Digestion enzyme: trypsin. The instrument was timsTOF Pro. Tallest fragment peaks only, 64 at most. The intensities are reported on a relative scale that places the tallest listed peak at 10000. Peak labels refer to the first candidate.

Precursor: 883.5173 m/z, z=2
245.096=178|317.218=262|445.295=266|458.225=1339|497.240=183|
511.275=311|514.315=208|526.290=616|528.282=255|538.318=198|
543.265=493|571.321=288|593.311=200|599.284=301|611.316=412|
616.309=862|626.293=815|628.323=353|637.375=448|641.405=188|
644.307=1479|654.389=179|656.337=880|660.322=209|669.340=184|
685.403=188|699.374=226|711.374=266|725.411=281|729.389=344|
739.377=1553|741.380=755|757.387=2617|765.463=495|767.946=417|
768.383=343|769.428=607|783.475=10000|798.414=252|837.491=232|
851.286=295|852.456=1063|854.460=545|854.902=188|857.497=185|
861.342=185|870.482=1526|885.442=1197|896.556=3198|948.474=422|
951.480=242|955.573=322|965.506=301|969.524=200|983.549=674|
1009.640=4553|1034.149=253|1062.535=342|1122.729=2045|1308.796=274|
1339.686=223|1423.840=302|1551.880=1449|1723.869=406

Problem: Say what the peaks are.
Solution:
317.218	y(3)
783.475	y(7)
896.556	y(8)
1009.640	y(9)
1122.729	y(10)
1308.796	y(11)
1423.840	y(12)
1551.880	y(13)
458.225	b(4)
644.307	b(5)
757.387	b(6)
870.482	b(7)
983.549	b(8)
767.946	y(13)-NH3^2+
626.293	b(5)-H2O
739.377	b(6)-H2O
852.456	b(7)-H2O
616.309	a(5)
729.389	a(6)
528.282	internal DWII

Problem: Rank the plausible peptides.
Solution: TIQDWIIIPQLQGIK, very high